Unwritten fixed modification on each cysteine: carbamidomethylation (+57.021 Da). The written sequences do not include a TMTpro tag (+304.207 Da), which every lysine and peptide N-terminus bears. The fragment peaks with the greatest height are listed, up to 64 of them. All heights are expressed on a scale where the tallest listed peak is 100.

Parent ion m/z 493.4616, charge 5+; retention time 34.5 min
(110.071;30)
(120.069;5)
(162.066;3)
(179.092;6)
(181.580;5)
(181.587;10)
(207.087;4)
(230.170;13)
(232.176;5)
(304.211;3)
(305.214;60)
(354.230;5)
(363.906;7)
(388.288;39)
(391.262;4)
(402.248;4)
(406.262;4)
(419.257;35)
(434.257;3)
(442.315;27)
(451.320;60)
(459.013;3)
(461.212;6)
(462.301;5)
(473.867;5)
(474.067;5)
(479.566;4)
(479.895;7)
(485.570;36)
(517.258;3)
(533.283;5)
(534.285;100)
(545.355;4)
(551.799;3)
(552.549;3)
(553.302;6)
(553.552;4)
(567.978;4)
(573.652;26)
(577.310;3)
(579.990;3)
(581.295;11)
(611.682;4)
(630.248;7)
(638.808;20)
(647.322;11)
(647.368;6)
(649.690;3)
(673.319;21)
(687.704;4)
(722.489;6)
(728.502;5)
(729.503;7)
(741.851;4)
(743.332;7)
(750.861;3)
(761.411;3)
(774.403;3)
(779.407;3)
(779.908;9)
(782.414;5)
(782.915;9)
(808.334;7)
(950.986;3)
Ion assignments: y1 (451.32) | y2++ (442.32) | b1 (419.26) | b2 (534.29) | b3 (647.37) | b4 (761.41) | b7++ (581.30) | b8++ (638.81) | y4-H3PO4++ (545.36) | b2-NH3 (517.26) | b9-H3PO4++ (673.32) | b10-H3PO4++ (741.85) | a1 (391.26) | prec-H3PO4^5 (473.87) | imm(H) (110.07) | intact tag (305.21) | prec-H3PO4^5 M+1 (474.07)
Call: NDINERDDS[Phospho]HKK
Conf.: 99%
Theoretical neutral mass: 2462.2737 Da
Precursor error: -0.8 ppm
Share of listed intensity explained: 55%
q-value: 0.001
Neutral mass: 2462.272 Da
Order not shown by the fragments: E5-D7, S9-H10

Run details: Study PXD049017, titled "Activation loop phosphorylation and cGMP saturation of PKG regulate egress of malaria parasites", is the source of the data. The sample was obtained from Plasmodium falciparum 3D7. The study examines how stimulation loop phosphorylation (T695) and cGMP binding regulate the Plasmodium falciparum cGMP-dependent protein kinase PKG during egress. Schizonts from a PKG-GFP control line and rapamycin-treated T695A and T695E mutant lines were synchronised with compound 2, released for 15 minutes, and profiled by TMTpro 18-plex phosphoproteomics. All conditions are mixed in each run. Recorded for this sample: strain: 3D7; material: schizonts; treatment: compound 2 for 2 h then washout for 15 min; extract: phosphopeptides (SMOAC TiO2 and Fe-NTA), high pH reversed-phase fraction; tmt mix: PKG-GFP control, pkg T695A and pkg T695E lines (rapamycin treated), 3 biological x 2 technical replicates; fraction: 4. Cleaved with trypsin. Instrument: Orbitrap Eclipse, HCD.